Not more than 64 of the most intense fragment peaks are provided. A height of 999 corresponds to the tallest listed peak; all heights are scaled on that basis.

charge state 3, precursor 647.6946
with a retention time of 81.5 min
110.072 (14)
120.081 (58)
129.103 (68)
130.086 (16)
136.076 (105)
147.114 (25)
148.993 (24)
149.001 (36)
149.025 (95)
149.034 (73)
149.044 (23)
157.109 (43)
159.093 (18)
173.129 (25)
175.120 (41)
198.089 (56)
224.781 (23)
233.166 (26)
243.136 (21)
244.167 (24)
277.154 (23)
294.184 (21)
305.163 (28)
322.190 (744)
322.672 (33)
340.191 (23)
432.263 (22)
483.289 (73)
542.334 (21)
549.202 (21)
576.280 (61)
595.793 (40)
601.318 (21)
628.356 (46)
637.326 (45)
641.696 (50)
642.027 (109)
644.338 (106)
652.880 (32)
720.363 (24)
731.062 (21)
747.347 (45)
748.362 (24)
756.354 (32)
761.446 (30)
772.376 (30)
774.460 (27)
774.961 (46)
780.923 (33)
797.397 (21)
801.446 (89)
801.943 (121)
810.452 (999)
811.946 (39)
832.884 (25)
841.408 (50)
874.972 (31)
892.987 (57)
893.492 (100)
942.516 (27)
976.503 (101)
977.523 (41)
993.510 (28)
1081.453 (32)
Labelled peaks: 175.120 = y1+ +R; 322.190 = y2+ +F; 892.987 = y16++; 483.289 = b9++; 652.880 = b12++ +PLE; 810.452 = b15++ +LSD; 157.109 = y1-H2O+; 305.163 = y2-NH3+; 748.362 = y6-H2O+; 801.446 = b15-H2O++; 801.943 = b15-NH3++; 641.696 = precursor-H2O+++; 642.027 = precursor-NH3+++; 243.136 = int(LE); 340.191 = int(PLE); 120.081 = imm F; 893.492 = y16++ 13C
Interpretation: RPIK[+58.0055]GAAGRPLELSDFR
Estimated probability: 0.35
Precursor neutral mass: 1940.062 Da

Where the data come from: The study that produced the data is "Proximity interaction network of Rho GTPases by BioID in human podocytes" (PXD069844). Taxon: Homo sapiens. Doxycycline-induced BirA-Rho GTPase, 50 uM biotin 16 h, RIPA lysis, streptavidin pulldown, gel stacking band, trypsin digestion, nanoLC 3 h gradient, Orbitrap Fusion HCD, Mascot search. Sample details: material: immortalized podocytes, streptavidin pulldown; treatment: BioID bait Rac1; genotype: wild type. Digestion protease: trypsin. Acquisition instrument: Orbitrap Fusion.